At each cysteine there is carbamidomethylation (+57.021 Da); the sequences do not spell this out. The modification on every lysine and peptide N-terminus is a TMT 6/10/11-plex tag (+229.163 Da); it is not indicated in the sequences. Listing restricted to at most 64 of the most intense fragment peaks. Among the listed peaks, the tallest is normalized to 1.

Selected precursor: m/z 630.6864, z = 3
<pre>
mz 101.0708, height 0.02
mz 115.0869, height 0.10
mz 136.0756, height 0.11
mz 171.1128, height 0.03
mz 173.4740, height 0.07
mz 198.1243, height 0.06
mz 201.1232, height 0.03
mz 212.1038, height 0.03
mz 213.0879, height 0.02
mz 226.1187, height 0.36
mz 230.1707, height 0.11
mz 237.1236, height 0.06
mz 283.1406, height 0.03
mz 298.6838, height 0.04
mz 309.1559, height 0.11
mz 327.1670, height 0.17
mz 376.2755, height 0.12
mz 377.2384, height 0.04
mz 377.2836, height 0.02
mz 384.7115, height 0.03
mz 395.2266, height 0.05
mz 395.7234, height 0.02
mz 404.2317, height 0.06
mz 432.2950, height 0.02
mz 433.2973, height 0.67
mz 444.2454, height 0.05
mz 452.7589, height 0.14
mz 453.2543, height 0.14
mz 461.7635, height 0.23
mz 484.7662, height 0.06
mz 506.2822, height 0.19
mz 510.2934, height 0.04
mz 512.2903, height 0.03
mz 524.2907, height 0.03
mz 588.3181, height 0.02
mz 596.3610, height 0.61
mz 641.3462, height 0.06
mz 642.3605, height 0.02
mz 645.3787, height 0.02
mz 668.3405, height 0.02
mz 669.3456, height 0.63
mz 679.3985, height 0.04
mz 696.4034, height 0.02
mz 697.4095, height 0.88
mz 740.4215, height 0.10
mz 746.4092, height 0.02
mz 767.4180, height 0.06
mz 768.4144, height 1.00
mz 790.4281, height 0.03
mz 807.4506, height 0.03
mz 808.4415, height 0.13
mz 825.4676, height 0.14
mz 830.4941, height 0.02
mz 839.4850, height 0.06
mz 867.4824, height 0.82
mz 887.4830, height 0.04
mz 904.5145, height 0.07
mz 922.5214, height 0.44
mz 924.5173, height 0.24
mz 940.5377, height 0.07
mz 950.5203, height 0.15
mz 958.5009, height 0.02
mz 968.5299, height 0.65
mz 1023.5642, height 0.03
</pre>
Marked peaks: 376.2755 y1 +K | 433.2973 y2 +G | 596.3610 y3 +Y | 298.6838 y3 2+ | 697.4095 y4 +T | 825.4676 y5 +Q | 922.5214 y6 +P | 461.7635 y6 2+ | 1023.5642 y7 +T | 512.2903 y7 2+ | 377.2384 b1 +F | 506.2822 b2 +E | 669.3456 b3 +Y | 768.4144 b4 +V | 867.4824 b5 +V | 968.5299 b6 +T | 679.3985 y4-H2O | 807.4506 y5-H2O | 808.4415 y5-NH3 | 404.2317 y5-H2O 2+ | 904.5145 y6-H2O | 452.7589 y6-H2O 2+ | 453.2543 y6-NH3 2+ | 950.5203 b6-H2O | 641.3462 a3 | 740.4215 a4 | 839.4850 a5 | 940.5377 a6 | 198.1243 PQ-CO internal | 201.1232 VT internal | 226.1187 PQ internal | 309.1559 TPQ-H2O internal | 327.1670 TPQ internal | 101.0708 immonium Q | 136.0756 immonium Y | 230.1707 cleaved tag
Peptide: FEYVVTPQTYGK
Conf.: near certain
Modified residues: only the fixed ones; Formula: C84[13C]8H138N16[15N]2O24; Calculated mass: 1889.0340 Da; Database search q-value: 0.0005; Protein match: 1,3-beta-glucan synthase (CHLRE_13g574900v5, A0A2K3CZX6); Organism: Chlamydomonas reinhardtii

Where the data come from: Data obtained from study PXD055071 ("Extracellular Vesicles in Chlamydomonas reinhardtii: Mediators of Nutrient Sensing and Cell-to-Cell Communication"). The specimen is from Chlamydomonas reinhardtii. Experimental condition: material: extracellular vesicles from culture medium. Protein cleavage by trypsin. Precursors were fragmented using HCD; instrument: Orbitrap Fusion.